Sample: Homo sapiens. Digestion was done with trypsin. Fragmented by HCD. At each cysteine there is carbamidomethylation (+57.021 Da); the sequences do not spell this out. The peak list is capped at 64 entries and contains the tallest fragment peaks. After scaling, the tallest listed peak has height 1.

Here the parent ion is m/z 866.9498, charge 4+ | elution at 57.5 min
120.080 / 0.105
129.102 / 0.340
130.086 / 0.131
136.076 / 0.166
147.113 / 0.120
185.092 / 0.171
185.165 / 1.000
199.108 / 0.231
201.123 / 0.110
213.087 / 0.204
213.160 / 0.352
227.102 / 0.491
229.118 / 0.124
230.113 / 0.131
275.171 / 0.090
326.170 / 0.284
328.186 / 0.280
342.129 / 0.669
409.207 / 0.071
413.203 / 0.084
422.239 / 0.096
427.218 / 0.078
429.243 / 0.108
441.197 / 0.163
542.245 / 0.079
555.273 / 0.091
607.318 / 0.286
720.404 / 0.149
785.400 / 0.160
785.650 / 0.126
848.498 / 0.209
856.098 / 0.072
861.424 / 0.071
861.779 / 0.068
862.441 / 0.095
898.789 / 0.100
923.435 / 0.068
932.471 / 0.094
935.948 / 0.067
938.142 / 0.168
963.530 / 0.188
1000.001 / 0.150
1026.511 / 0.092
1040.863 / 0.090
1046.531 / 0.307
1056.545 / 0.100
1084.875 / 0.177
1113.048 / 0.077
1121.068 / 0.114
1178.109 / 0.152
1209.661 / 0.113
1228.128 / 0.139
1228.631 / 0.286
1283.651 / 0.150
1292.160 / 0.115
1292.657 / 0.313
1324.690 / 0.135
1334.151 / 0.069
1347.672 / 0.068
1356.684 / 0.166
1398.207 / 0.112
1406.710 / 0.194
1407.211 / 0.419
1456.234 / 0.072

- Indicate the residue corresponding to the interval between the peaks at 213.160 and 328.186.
  The gap is 115.026, which matches aspartate (D), residue mass 115.027.

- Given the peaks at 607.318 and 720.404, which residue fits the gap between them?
  The gap is 113.086, which matches leucine or isoleucine (L/I), residue mass 113.084.

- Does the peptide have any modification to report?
  Nope.

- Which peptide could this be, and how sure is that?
  VLDPEVTQQTIELKEECKDFVDKIGQFQK
Conf.: 99%
Lower-ranked matches: none in contention

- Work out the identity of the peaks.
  {"185.165": "a(2)", "342.129": "int. DPE", "227.102": "int. PE", "1407.211": "y(23)^2 13C", "213.160": "b(2)", "129.102": "y(1)-18", "1292.657": "y(21)^2 13C", "1046.531": "y(26)^3", "1228.631": "y(20)^2 13C", "607.318": "y(5)", "326.170": "int. LDP", "328.186": "b(3)", "199.108": "int. PE-28", "848.498": "y(7)", "213.087": "int. DP", "1406.710": "y(23)^2", "963.530": "y(8)", "1084.875": "y(27)^3", "185.092": "int. DP-28", "938.142": "y(23)^3", "441.197": "int. DPEV", "785.400": "y(19)^3", "1283.651": "y(21)-17^2", "1000.001": "y(16)^2", "720.404": "y(6)", "1228.128": "y(20)^2", "1324.690": "y(11)", "130.086": "y(1)-17", "230.113": "int. TQ", "229.118": "int. LD", "147.113": "y(1)", "1292.160": "y(21)^2", "1121.068": "y(18)^2", "1209.661": "y(10)", "1398.207": "y(23)-17^2", "201.123": "int. VT", "120.080": "immonium F", "1056.545": "y(17)^2", "422.239": "y(3)", "862.441": "precursor-18^4", "555.273": "int. PEVTQ", "275.171": "y(2)", "427.218": "int. PEVT", "1456.234": "y(24)^2", "861.779": "y(21)^3", "1347.672": "y(22)-17^2", "935.948": "y(15)^2"}

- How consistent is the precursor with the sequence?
  m/z (calc) = 866.9459; error = +4.5 ppm.